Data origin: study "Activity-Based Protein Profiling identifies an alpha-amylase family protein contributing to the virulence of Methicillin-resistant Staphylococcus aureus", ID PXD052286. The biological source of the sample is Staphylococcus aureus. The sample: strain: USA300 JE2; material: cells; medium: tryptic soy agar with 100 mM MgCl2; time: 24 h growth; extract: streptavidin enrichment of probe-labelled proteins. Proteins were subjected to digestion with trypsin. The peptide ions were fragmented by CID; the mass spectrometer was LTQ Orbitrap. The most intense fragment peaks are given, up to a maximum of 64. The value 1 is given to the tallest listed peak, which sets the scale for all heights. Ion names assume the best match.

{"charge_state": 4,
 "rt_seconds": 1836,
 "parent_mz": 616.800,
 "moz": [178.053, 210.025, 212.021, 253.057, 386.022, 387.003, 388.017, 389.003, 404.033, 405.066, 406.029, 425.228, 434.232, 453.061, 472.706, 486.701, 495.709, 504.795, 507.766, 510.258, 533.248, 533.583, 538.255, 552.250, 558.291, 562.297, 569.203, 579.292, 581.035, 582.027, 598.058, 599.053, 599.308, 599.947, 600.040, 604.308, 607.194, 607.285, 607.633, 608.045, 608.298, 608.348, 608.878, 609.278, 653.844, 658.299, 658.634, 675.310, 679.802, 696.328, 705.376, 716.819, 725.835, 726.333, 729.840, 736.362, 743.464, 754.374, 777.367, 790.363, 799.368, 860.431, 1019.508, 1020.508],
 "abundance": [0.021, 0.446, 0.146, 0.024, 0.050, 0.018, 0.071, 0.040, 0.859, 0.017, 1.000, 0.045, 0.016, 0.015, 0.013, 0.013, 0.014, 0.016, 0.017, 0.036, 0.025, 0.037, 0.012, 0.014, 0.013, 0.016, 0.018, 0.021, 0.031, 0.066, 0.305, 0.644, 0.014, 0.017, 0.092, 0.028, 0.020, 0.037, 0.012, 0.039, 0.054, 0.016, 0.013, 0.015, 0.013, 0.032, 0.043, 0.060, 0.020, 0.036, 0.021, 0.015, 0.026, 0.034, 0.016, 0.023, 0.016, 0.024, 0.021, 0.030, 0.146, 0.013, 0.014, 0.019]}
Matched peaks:
- b8-H2O++, 425.228
- b8++, 434.232
- b9++, 507.766
- y13+++, 533.248
- y13+++ M+1, 533.583
- b10++, 558.291
- y11++, 675.310
- y12++, 725.835
- y12++ M+1, 726.333
- b7-H2O, 736.362
- b7, 754.374
- y13-H2O++, 790.363
- y13++, 799.368
Best match: SHIVSETIFTPNDFEQTYHAK - 60%
Measured neutral mass: 2463.171 Da